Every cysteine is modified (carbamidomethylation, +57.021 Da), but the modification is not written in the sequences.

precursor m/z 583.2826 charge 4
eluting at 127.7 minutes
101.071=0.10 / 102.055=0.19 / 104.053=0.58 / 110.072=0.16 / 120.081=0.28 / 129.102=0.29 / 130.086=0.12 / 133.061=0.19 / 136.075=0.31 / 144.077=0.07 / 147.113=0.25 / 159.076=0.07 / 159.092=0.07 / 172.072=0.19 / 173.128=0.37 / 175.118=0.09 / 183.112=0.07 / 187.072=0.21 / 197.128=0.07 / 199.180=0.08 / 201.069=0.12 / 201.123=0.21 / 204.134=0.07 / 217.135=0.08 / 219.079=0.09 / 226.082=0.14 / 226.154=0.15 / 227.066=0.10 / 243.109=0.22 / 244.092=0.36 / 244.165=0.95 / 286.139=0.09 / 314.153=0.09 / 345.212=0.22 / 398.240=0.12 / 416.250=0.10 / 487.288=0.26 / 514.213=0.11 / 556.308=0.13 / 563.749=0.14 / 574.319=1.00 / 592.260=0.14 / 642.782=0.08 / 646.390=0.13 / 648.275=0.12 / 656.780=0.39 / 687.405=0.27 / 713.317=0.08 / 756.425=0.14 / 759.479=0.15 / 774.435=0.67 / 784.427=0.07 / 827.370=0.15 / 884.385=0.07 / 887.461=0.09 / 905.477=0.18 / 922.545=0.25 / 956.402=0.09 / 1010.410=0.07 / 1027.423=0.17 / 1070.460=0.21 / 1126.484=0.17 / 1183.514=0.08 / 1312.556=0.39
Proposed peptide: NGANEGFHEAVGEIMSLSAATPK - confident, 99%
Modifications: none
Chemical formula: C99H156N28O35S
Bond coverage: 15 of 22
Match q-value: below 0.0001
Protein match: Angiotensin-converting enzyme 2 (Ace2, Q8R0I0)
Residues whose order the peaks leave open: N1-G2, N4-A10
Identified fragments: 574.319 (y6) | 244.165 (y2) | 774.435 (y8) | 104.053 (imm. M) | 656.780 (b13++) | 1312.556 (b13) | 173.128 (SL-CO internal) | 244.092 (NE internal) | 129.102 (y1-H2O) | 120.081 (imm. F) | 687.405 (y7) | 487.288 (y5) | 147.113 (y1) | 243.109 (b3) | 345.212 (y3) | 187.072 (EG internal) | 201.123 (SL internal) | 102.055 (imm. E) | 172.072 (b2) | 905.477 (y9) | 1027.423 (b10) | 1126.484 (b11) | 110.072 (imm. H) | 226.154 (y2-H2O) | 756.425 (y8-H2O) | 563.749 (b11++) | 592.260 (b12++) | 226.082 (b3-NH3) | 556.308 (y6-H2O) | 398.240 (y4-H2O) | 130.086 (y1-NH3) | 201.069 (MS-H2O internal) | 514.213 (b10++) | 416.250 (y4) | 219.079 (MS internal) | 286.139 (VGE internal) | 887.461 (y9-H2O) | 713.317 (b14++) | 1183.514 (b12) | 159.076 (SA internal) | 144.077 (a2) | 183.112 (SL-H2O internal)

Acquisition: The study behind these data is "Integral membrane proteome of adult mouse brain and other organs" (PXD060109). In terms of species, the sample is from Mus musculus. Sample conditions: genotype: wild type; material: intestine; extract: integral membrane fraction (carbonate-extracted); time: adult. Protease: trypsin.